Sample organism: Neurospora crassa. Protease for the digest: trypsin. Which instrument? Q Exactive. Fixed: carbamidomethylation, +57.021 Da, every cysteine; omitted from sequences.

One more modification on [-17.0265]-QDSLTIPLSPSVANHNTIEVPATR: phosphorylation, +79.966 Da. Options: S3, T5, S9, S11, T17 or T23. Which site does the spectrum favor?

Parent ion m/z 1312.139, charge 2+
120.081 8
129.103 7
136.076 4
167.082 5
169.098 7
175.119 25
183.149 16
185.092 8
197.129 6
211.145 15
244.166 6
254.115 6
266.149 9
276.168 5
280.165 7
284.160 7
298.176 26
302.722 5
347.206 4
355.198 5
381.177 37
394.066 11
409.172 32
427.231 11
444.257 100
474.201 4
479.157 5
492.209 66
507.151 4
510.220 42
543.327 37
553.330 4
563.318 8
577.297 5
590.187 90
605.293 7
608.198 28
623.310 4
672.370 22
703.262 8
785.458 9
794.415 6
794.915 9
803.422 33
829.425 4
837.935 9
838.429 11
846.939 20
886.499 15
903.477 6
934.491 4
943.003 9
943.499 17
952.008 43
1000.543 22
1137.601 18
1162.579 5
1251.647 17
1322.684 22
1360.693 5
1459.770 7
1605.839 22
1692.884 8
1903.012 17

The observation of b3 at 394.066 and b4 at 507.151 is consistent with S3 and inconsistent with T5. b5 at 608.198, y16^2 at 846.939 and y18^2 at 952.008 will fit S3 but will not fit S9. Putting the modification on S3 matches b5 at 608.198, y15^2 at 803.422 and y18^2 at 952.008; putting it on S11 does not. Position of the modification: S3. Written out: [-17.0265]-QDS[+79.9663]LTIPLSPSVANHNTIEVPATR.

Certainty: confident
Annotation:
m/z 167.08: internal SP-18
m/z 169.10: internal PA
m/z 175.12: y1
m/z 183.15: internal IP-28
m/z 185.09: internal SP
m/z 197.13: internal VP
m/z 211.15: internal IP
m/z 266.15: internal PSV-18
m/z 276.17: y2
m/z 280.17: internal PLS-18
m/z 284.16: internal PSV
m/z 298.18: internal PLS
m/z 347.21: y3
m/z 355.20: internal PSVA
m/z 394.07: b3
m/z 409.17: b4-98
m/z 427.23: y4-17
m/z 444.26: y4
m/z 479.16: a4
m/z 507.15: b4
m/z 510.22: b5-98
m/z 543.33: y5
m/z 590.19: b5-18
m/z 608.20: b5
m/z 623.31: b6-98
m/z 672.37: y6
m/z 785.46: y7
m/z 794.42: y15-18^2
m/z 794.92: y15-17^2
m/z 803.42: y15^2
m/z 837.94: y16-18^2
m/z 838.43: y16-17^2
m/z 846.94: y16^2
m/z 886.50: y8
m/z 903.48: y17^2
m/z 943.00: y18-18^2
m/z 943.50: y18-17^2
m/z 952.01: y18^2
m/z 1000.54: y9
m/z 1137.60: y10
m/z 1251.65: y11
m/z 1322.68: y12
m/z 1605.84: y15
m/z 1692.88: y16
m/z 1903.01: y18